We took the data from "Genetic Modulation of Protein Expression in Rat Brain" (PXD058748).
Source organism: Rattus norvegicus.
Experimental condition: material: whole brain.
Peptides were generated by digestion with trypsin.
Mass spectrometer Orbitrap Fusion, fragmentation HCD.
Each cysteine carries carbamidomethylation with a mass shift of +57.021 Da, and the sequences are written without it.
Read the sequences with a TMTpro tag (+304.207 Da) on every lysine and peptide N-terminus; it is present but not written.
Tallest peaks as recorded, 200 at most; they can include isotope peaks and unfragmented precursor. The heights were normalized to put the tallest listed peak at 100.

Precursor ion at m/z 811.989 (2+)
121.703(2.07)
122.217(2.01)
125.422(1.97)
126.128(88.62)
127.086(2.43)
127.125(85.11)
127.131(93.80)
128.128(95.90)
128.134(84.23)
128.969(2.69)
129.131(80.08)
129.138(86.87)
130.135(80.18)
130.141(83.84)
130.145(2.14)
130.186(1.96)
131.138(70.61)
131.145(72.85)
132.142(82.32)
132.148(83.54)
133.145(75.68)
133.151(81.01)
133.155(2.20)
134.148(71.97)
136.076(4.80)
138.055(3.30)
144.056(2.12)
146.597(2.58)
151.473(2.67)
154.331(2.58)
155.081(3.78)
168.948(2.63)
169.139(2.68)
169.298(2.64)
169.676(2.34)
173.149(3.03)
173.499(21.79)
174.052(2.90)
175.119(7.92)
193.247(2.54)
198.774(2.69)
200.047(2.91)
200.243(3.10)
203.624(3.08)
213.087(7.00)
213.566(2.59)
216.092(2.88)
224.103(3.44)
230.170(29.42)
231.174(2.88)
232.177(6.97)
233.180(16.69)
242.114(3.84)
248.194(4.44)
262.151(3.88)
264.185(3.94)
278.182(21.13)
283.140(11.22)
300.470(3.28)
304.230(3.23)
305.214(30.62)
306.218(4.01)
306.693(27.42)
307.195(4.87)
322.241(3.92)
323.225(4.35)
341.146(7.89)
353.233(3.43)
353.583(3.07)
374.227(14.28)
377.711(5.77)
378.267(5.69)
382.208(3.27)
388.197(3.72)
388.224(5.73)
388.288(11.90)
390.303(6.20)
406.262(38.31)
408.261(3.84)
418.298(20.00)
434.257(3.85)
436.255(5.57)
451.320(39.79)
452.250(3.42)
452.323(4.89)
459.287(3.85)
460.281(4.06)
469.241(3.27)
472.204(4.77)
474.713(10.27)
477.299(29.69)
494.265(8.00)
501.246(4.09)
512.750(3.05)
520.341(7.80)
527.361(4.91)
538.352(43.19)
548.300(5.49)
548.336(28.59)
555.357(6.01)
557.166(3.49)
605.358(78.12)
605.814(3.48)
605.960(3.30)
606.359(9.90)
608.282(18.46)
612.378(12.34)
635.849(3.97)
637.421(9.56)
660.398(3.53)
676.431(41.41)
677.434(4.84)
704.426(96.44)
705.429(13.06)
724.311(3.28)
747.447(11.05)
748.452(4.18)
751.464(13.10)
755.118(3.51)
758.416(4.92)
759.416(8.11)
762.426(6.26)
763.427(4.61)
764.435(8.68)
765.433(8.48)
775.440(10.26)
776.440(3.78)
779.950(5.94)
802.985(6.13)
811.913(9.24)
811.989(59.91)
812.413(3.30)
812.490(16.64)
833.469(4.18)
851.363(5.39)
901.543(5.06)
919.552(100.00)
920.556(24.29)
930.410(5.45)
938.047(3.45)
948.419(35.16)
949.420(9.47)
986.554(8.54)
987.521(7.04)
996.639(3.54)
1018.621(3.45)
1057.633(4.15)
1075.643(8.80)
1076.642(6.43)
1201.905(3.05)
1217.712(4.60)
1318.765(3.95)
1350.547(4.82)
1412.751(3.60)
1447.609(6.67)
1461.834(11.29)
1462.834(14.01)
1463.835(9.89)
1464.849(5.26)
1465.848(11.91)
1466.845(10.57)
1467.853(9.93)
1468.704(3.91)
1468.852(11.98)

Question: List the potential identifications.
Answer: TAAGVPANVSK (prob. 99%)

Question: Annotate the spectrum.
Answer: 126.13 = tag reporter, 127.13 = tag reporter, 127.13 = tag reporter, 128.13 = tag reporter, 128.13 = tag reporter, 129.13 = tag reporter, 129.14 = tag reporter, 130.14 = tag reporter, 130.14 = tag reporter, 130.15 = tag reporter, 131.14 = tag reporter, 131.15 = tag reporter, 132.14 = tag reporter, 132.15 = tag reporter, 133.15 = tag reporter, 133.15 = tag reporter, 133.16 = tag reporter, 134.15 = tag reporter, 283.14 = internal PAN, 305.21 = intact tag, 306.22 = intact tag 13C, 378.27 = a1, 382.21 = internal VPAN, 406.26 = b1, 451.32 = y1, 452.32 = y1 13C, 459.29 = b2-H2O, 460.28 = y6 2+, 469.24 = internal PANVS, 477.30 = b2, 520.34 = a3, 538.35 = y2, 548.34 = b3, 605.36 = b4, 606.36 = b4 13C, 637.42 = y3, 676.43 = a5, 677.43 = a5 13C, 704.43 = b5, 705.43 = b5 13C, 751.46 = y4, 802.99 = prec-H2O 2+, 811.99 = prec 2+, 812.49 = prec 2+ 13C, 901.54 = y6-H2O, 919.55 = y6, 920.56 = y6 13C, 986.55 = b8, 1018.62 = y7, 1057.63 = y8-H2O, 1075.64 = y8, 1076.64 = y8 13C, 1217.71 = y10

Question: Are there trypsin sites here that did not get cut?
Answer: None.

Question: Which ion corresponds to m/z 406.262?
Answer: The identity of the m/z 406.262 peak is b1: the first residue (T), charge 1+.